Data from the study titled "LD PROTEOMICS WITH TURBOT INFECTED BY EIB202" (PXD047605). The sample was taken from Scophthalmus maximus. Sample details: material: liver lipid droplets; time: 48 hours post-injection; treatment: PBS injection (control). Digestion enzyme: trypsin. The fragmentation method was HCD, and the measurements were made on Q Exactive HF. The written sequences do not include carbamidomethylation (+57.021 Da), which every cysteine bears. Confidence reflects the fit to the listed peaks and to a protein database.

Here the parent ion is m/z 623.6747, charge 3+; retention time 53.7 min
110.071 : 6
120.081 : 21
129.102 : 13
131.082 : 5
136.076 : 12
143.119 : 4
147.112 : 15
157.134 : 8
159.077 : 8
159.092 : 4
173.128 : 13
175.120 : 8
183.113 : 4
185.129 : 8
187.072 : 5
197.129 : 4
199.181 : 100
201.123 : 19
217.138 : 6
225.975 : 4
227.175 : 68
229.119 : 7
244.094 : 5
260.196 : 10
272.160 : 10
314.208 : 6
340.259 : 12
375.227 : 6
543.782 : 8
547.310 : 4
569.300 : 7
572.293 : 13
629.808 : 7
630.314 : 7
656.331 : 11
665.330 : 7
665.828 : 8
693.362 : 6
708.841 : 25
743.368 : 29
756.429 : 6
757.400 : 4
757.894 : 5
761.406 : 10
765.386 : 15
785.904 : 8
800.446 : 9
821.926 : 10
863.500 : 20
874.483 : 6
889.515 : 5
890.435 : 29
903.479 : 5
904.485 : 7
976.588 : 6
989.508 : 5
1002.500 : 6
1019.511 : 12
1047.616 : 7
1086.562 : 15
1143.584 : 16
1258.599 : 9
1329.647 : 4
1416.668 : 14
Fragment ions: {"147.112": "y1 +K", "260.196": "y2 +L", "375.227": "y3 +D", "569.300": "y5 +GH", "656.331": "y6 +S", "743.368": "y7 +S", "890.435": "y8 +F", "989.508": "y9 +V", "1086.562": "y10 +P", "543.782": "y10++", "1143.584": "y11 +G", "572.293": "y11++", "1258.599": "y12 +N[+0.9840]", "629.808": "y12++", "1329.647": "y13 +A", "665.330": "y13++", "1416.668": "y14 +S", "708.841": "y14++", "765.386": "y15++ +I", "821.926": "y16++ +I", "227.175": "b2 +LI", "340.259": "b3 +I", "129.102": "y1-H2O", "863.500": "b9-NH3", "199.181": "a2", "131.082": "int(SA-CO)", "159.077": "int(SA)", "173.128": "int(IS-CO)", "183.113": "int(IS-H2O)", "187.072": "int(AN[+0.9840])", "197.129": "int(PV)", "201.123": "int(IS)", "229.119": "int(DL)", "244.094": "int(AN[+0.9840]G)", "272.160": "int(ISA)", "314.208": "int(IIS)", "110.071": "imm H", "120.081": "imm F", "630.314": "y12++ isotope", "665.828": "y13++ isotope"}
ID: LIIISAN[+0.9840]GPVFSSGHDLK
Confidence: firm, 99%
Modifications: deamidation on N7; Molecular formula: C85H137N21O26; Precursor error: -1.1 ppm; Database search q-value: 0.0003; Observed mass: 1868.002 Da